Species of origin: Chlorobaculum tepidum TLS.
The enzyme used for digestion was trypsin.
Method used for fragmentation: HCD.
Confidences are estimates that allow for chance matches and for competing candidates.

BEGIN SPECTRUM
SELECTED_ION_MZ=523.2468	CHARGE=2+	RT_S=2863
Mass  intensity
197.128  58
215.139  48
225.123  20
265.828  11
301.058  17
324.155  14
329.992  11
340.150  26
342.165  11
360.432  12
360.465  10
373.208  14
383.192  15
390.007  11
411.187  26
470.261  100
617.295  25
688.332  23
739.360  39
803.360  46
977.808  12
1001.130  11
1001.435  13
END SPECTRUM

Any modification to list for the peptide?
Yes. To be listed: oxidation on M5.

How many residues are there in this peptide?
Length: 9 residues.

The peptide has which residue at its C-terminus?
Lysine, K.

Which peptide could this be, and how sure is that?
ELDAM(+15.99)PPEK - 0.99

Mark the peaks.
a2 215.14, b2-H2O 225.12, internal PPE 324.16, b3-H2O 340.15, y3 373.21, b4-H2O 411.19, y4 470.26, y5 617.30, y6 688.33, y7-CH4SO 739.36, y7 803.36

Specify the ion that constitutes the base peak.
The signal at m/z 470.261 is annotated y4: the last 4 residues (PPEK), charge 1+.

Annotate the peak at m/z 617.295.
Identity of m/z 617.295: y5 - the last 5 residues (MPPEK), charge 1+.

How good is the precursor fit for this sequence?
theoretical_mz=523.2472; error=-0.7 ppm.